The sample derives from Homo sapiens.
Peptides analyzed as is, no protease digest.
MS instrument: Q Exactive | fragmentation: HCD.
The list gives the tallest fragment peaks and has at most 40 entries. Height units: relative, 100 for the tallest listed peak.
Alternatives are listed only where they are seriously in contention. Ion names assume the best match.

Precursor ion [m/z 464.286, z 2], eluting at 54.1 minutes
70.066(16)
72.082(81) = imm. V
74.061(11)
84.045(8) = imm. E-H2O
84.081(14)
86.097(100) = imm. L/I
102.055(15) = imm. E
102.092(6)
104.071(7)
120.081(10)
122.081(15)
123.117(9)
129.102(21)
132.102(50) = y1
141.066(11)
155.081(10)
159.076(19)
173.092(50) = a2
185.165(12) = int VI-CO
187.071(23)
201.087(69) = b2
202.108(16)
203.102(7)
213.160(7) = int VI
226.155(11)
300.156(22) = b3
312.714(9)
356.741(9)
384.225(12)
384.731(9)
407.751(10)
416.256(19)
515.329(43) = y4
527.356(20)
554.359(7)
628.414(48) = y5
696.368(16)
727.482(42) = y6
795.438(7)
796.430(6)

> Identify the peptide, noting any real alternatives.
AEVIVRQL (near certain)

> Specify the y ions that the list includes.
y1, y4, y5 and y6.

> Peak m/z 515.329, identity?
The ion observed at m/z 515.329 is y4. It represents the last 4 residues (VRQL), charge 1+.

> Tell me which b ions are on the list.
b2 and b3.

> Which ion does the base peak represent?
For m/z 86.097, the assignment is imm. L/I: the immonium ion of leucine or isoleucine.